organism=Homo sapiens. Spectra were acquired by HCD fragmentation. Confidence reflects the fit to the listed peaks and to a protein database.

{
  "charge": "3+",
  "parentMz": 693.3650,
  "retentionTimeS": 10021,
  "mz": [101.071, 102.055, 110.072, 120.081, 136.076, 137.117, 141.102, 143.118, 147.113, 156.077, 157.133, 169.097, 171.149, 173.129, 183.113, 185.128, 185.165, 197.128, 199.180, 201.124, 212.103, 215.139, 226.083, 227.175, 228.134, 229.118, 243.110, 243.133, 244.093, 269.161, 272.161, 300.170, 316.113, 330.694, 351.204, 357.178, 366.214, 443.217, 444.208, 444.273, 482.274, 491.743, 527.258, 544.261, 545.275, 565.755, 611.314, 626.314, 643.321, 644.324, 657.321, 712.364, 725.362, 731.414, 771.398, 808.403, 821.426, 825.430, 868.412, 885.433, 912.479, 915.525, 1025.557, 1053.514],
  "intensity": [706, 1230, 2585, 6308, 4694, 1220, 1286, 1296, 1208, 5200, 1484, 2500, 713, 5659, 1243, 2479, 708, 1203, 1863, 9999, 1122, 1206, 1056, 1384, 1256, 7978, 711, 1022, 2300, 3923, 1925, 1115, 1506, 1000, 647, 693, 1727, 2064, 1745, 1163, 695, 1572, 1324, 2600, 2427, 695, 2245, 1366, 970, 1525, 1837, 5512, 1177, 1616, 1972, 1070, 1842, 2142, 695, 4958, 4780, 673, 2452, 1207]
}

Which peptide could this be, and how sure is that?
VELSDVQNPAISITENVLH
Confidence: secure

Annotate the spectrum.
a2	201.124
b2	229.118
y6	712.364
y1	156.077
b8	885.433
y8	912.479
y2	269.161
b5	544.261
imm H	110.072
int. PA	169.097
int. AI	185.128
y9	1025.557
int. EN	244.093
y5	611.314
y15(2+)	825.430
int. AIS	272.161
int. TENV	444.208
int. AI-CO	157.133
int. PA-CO	141.102
int. VQ	228.134
imm E	102.055
b10	1053.514
int. IT	215.139
int. IT-H2O	197.128
int. NP	212.103
int. EN-H2O	226.083
int. EL	243.133
int. QN	243.110
imm Q	101.071
b8-NH3	868.412
y4	482.274